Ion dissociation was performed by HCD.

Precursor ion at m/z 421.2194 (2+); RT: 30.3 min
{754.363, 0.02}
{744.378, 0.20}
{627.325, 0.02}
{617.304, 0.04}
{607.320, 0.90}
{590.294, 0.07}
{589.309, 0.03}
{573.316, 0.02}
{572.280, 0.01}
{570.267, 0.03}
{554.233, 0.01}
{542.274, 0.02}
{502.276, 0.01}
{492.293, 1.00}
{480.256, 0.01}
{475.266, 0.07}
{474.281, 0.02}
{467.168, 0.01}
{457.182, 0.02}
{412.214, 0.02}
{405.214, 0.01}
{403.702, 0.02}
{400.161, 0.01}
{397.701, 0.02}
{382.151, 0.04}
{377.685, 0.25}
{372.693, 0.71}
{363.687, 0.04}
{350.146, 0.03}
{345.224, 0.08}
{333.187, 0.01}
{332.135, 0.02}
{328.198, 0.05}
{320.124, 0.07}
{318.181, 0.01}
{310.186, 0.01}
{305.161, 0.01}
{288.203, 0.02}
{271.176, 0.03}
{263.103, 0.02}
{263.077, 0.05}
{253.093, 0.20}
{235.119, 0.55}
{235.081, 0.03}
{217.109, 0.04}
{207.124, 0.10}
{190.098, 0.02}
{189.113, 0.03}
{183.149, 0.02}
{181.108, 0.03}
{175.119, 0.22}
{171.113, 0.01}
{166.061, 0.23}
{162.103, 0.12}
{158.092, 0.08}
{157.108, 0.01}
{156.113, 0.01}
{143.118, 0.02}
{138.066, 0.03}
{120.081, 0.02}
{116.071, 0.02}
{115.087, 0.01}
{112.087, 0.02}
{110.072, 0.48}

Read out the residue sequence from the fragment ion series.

The neutral mass is 840.424 Da for the 2+ precursor at m/z 421.2194.

With water plus a proton (19.018) as the starting point, the y ladder from the C-terminus reads:
y1 175.119: +156.101 = R
y2 288.203: +113.084 = L/I
y3 345.224: +57.021 = G
y4 492.293: +147.069 = F
y5 607.320: +115.027 = D
y6 744.378: +137.058 = H
End of the y ladder to MH+: 97.05 = P

b series, read from the N-terminus, starting from a proton (1.007):
b2 235.119: +234.112 = a gap that fits A + Y, or F + S, or H + P (order open)
b3 350.146: +115.027 = D
b5 554.233: +204.087 = a gap that fits F + G (order open)
Step from the final b ion to the whole peptide (MH+ - H2O): 269.19 = a gap that fits L/I + R (order open)

Assigned peptide PHDFGLR, theoretical mass 840.424 Da. The mass differences alone cannot distinguish L from I.

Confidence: 0.99
Peaks accounted for:
110.072: imm H
112.087: imm R-NH3
120.081: imm F
143.118: GL-CO internal
157.108: y1-H2O
158.092: y1-NH3
171.113: GL internal
175.119: y1
207.124: a2
217.109: b2-H2O
235.119: b2
253.093: HD internal
263.103: DF internal
271.176: y2-NH3
288.203: y2
318.181: FGL internal
320.124: DFG internal
328.198: y3-NH3
332.135: b3-H2O
345.224: y3
350.146: b3
363.687: y6-H2O 2+
372.693: y6 2+
400.161: HDF internal
412.214: precursor-H2O 2+
457.182: HDFG internal
474.281: y4-H2O
475.266: y4-NH3
492.293: y4
554.233: b5
589.309: y5-H2O
590.294: y5-NH3
607.320: y5
744.378: y6